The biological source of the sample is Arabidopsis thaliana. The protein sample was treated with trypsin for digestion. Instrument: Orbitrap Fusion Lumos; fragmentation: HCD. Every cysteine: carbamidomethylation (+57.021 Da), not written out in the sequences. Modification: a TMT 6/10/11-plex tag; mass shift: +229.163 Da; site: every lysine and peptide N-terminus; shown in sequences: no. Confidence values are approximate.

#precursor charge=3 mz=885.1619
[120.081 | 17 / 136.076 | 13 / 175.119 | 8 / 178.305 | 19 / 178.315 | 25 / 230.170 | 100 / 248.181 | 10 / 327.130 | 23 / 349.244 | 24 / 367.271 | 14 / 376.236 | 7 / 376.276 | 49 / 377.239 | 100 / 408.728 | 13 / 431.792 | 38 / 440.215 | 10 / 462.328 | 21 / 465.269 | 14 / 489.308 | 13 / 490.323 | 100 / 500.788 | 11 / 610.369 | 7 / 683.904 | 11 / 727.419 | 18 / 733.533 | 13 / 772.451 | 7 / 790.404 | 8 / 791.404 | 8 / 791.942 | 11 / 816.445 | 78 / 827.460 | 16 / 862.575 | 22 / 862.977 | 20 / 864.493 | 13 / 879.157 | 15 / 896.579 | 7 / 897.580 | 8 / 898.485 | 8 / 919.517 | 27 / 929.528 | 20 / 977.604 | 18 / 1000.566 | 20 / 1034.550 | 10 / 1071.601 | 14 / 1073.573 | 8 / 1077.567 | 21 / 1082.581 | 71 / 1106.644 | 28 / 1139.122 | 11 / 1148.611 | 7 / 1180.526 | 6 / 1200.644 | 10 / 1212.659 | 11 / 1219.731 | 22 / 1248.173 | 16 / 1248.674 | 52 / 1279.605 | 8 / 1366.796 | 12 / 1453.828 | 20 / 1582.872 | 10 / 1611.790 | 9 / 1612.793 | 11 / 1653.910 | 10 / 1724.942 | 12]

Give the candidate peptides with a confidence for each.
* FLPNDLAAESFLEDEKK - firm

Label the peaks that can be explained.
376.276 (y1); 733.533 (y2); 367.271 (y2++); 862.575 (y3); 431.792 (y3++); 977.604 (y4); 489.308 (y4++); 1106.644 (y5); 1219.731 (y6); 610.369 (y6++); 1366.796 (y7); 683.904 (y7++); 1453.828 (y8); 727.419 (y8++); 1582.872 (y9); 791.942 (y9++); 1653.910 (y10); 827.460 (y10++); 1724.942 (y11); 862.977 (y11++); 919.517 (y12++); 1082.581 (y15++); 1139.122 (y16++); 377.239 (b1); 490.323 (b2); 816.445 (b5); 929.528 (b6); 1000.566 (b7); 1071.601 (b8); 1200.644 (b9); 1073.573 (y15-H2O++); 349.244 (a1); 462.328 (a2); 879.157 (p-H2O+++); 327.130 (internal-PND); 440.215 (internal-LPND); 120.081 (Imm-F); 230.170 (intact tag)

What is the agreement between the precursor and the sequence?
The error is +0.7 ppm, given a calculated m/z of 885.1612.

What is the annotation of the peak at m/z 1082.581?
Ion y15++ is the peak at m/z 1082.581: the last 15 residues (PNDLAAESFLEDEKK), charge 2+.